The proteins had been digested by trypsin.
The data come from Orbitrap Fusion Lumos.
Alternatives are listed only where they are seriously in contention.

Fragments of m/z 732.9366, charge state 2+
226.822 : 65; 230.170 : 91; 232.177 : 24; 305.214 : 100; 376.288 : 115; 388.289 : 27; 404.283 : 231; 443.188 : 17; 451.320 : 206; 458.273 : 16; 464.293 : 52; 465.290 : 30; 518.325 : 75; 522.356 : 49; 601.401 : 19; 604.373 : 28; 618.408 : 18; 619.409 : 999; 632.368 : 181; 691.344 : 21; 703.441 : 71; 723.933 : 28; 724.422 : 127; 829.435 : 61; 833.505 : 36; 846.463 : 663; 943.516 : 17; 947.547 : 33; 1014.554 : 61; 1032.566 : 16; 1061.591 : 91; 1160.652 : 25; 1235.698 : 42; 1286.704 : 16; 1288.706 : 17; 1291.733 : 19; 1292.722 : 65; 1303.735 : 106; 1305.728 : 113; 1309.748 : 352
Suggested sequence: (tmtpro)-VNNVDPAK(tmtpro)
Confidence: confident
Close rivals: none found
Modifications: a TMTpro tag on the N-terminus and a TMTpro tag on K8; Formula: C52[13C]14H111N13[15N]4O19; Calculated monoisotopic mass: 1463.8593 Da; Share of listed intensity explained: 73%; Stretches of unproven order: V4-D5
What each peak is:
226.822 : 65 unassigned; 230.170 : 91 unassigned; 232.177 : 24 unassigned; 305.214 : 100 tag ion; 376.288 : 115 a1; 388.289 : 27 unassigned; 404.283 : 231 b1; 443.188 : 17 int(NNVD); 451.320 : 206 y1; 458.273 : 16 unassigned; 464.293 : 52 unassigned; 465.290 : 30 unassigned; 518.325 : 75 b2; 522.356 : 49 y2; 601.401 : 19 y3-18; 604.373 : 28 a3; 618.408 : 18 unassigned; 619.409 : 999 y3; 632.368 : 181 b3; 691.344 : 21 unassigned; 703.441 : 71 unassigned; 723.933 : 28 precursor-18^2; 724.422 : 127 precursor-17^2; 829.435 : 61 b5-17; 833.505 : 36 y5; 846.463 : 663 b5; 943.516 : 17 b6; 947.547 : 33 y6; 1014.554 : 61 b7; 1032.566 : 16 unassigned; 1061.591 : 91 y7; 1160.652 : 25 unassigned; 1235.698 : 42 unassigned; 1286.704 : 16 unassigned; 1288.706 : 17 unassigned; 1291.733 : 19 unassigned; 1292.722 : 65 unassigned; 1303.735 : 106 unassigned; 1305.728 : 113 unassigned; 1309.748 : 352 unassigned